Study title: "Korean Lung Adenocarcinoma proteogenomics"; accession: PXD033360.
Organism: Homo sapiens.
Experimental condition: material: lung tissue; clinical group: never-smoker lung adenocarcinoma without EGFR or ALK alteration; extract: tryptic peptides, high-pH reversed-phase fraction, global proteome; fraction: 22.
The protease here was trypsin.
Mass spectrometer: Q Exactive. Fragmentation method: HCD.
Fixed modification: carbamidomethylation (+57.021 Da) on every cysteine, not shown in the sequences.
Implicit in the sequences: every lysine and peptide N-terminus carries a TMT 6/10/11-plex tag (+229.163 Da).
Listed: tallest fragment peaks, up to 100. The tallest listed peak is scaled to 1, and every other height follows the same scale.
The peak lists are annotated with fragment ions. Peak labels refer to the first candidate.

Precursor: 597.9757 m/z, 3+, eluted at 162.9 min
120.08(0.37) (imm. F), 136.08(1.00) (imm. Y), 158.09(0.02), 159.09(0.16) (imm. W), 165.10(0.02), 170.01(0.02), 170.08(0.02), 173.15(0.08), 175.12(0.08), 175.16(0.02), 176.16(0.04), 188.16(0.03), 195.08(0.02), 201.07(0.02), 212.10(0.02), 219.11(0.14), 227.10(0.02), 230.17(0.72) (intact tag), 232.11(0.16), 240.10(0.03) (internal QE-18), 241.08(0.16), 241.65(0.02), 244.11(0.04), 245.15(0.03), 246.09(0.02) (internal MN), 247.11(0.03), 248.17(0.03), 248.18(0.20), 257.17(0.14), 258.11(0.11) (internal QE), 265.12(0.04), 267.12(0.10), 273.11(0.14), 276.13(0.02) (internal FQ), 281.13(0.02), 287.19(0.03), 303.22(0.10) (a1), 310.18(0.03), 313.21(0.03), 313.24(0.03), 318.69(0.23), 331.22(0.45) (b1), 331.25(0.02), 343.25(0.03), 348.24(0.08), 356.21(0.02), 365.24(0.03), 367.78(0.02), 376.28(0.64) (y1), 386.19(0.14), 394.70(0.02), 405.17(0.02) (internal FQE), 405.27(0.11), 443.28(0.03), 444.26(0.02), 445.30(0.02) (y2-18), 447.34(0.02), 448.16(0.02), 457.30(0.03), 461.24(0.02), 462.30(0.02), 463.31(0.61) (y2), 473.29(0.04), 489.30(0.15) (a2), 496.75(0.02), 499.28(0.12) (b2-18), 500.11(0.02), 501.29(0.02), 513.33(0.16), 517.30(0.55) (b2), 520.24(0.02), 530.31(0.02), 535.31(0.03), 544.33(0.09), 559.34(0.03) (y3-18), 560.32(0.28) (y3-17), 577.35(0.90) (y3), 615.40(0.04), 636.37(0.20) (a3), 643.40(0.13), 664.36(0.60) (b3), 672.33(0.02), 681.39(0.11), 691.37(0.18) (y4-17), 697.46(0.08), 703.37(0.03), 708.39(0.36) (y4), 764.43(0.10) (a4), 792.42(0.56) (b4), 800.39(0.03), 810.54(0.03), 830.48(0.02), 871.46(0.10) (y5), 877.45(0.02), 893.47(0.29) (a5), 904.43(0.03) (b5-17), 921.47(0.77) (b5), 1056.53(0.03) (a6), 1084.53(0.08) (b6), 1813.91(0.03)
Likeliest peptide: TWFQEYMNSK
Match confidence: near certain, 99%
Molecular formula: C77[13C]8H124N16[15N]2O22S; Theoretical neutral mass: 1790.9067 Da; Backbone bonds with an ion: 9 of 9; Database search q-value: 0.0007; Order not fixed by the main ion series: none